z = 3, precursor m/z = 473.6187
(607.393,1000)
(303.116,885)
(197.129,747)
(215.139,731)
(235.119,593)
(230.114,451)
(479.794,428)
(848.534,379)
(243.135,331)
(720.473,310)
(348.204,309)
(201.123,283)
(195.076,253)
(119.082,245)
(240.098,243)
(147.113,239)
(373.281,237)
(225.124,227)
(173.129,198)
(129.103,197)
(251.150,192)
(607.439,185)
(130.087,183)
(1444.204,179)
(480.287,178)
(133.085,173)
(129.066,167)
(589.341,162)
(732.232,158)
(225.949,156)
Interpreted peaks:
| m/z | ion |
|---|---|
| 147.113 | y1 |
| 373.281 | y3 |
| 607.393 | y5 |
| 720.473 | y6 |
| 848.534 | y7 |
| 243.135 | b2 |
| 129.103 | y1-H2O |
| 130.087 | y1-NH3 |
| 480.287 | y8-NH3^2 |
| 225.124 | b2-H2O |
| 215.139 | a2 |
| 348.204 | internal LPH |
ID: ELVTQQLPHLLK (prob. 98%)
Share of listed intensity explained: 43%
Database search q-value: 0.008
Protein match: Protein S100-A13 (S100A13, Q99584)
Protein's organism: Homo sapiens
Observed mass: 1417.834 Da

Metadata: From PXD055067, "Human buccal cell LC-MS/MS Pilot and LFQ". Organism: Homo sapiens. Recorded for this sample: material: buccal epithelial cells; clinical group: healthy control. The proteins had been digested by trypsin. Instrument: Q Exactive HF-X (fragmentation by HCD).